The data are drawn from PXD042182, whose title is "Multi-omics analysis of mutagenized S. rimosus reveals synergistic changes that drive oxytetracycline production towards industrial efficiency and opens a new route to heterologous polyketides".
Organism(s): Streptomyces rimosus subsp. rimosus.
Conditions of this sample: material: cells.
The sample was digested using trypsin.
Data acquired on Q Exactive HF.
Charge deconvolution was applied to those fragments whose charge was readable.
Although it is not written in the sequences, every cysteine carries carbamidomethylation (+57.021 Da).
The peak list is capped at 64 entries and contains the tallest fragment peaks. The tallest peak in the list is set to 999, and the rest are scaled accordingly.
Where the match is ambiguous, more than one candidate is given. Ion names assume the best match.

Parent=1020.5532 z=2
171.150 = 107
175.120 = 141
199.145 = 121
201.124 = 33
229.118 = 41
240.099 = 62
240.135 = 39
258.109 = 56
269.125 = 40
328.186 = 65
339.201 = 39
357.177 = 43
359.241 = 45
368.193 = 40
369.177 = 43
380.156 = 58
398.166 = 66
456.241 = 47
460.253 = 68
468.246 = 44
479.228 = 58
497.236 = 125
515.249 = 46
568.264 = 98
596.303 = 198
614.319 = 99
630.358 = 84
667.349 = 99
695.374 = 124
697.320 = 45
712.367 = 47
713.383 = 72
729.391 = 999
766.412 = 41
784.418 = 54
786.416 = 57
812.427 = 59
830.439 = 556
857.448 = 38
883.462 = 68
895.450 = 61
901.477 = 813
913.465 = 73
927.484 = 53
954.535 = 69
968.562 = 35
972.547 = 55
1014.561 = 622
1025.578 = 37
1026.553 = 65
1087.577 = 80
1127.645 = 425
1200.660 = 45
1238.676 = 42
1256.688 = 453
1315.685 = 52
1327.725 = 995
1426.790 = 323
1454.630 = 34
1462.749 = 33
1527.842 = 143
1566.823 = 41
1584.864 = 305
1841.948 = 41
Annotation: [(175.120, "y1"), (359.241, "y3"), (729.391, "y7"), (830.439, "y8"), (901.477, "y9"), (1014.561, "y10"), (1127.645, "y11"), (1256.688, "y12"), (1327.725, "y13"), (1426.790, "y14"), (1527.842, "y15"), (1584.864, "y16"), (199.145, "b2"), (328.186, "b3"), (614.319, "b6"), (713.383, "b7"), (784.418, "b8"), (913.465, "b9"), (1026.553, "b10"), (712.367, "y7-17"), (812.427, "y8-18"), (883.462, "y9-18"), (1238.676, "y12-18"), (596.303, "b6-18"), (695.374, "b7-18"), (766.412, "b8-18"), (895.450, "b9-18"), (171.150, "a2"), (201.124, "int. TV"), (229.118, "int. VE"), (240.099, "int. EQ-18"), (258.109, "int. EQ"), (357.177, "int. VEQ")]
Potential peptides:
1. VVEQGTVAELLATPGSELAR (high, 99%)
Mods: none; Elemental formula: C88H150N24O31; Protein's organism: Streptomyces rimosus; Order not shown by the fragments: P14-E17, L18-A19